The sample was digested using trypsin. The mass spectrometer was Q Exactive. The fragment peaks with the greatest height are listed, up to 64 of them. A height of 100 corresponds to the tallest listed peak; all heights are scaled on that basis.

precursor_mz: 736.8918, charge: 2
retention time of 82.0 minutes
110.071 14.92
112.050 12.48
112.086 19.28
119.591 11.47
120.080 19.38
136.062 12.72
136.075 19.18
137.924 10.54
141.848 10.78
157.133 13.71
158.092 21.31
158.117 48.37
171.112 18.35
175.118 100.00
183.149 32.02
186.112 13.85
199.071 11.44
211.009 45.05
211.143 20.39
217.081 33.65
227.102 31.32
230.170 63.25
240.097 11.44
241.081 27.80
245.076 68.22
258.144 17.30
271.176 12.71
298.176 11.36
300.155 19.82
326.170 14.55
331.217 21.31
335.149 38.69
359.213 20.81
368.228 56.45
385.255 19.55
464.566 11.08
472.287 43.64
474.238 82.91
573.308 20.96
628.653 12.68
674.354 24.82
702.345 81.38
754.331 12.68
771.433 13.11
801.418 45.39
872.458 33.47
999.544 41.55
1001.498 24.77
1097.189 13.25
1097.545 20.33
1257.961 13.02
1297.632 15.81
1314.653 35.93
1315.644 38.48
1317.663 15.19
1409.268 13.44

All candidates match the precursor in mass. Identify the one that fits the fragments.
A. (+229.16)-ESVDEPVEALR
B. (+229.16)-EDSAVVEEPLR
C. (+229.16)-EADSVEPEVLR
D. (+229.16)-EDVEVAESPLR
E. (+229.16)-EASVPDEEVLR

(+229.16)-EDVEVAESPLR (D). Matches among the b and y ions: 2 for A, 5 for B, 2 for C, 12 for D and 2 for E.

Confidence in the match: confident
Assigned peaks: y1 175.118 | b2 474.238 | b4 702.345 | cleaved tag 230.170 | y3-NH3 368.228 | b5 801.418 | y4 472.287 | y9 999.544 | internal ES 217.081 | b6 872.458 | internal PL-CO 183.149 | a4 674.354 | b7 1001.498 | y1-NH3 158.092 | a1 331.217 | b3 573.308 | b1 359.213 | internal PL 211.143 | y10-NH3 1097.545 | internal EVA 300.155 | y3 385.255 | imm(R-NH3) 112.086 | internal VA 171.112 | y7 771.433 | y2-NH3 271.176 | internal ES-H2O 199.071 | internal SPL 298.176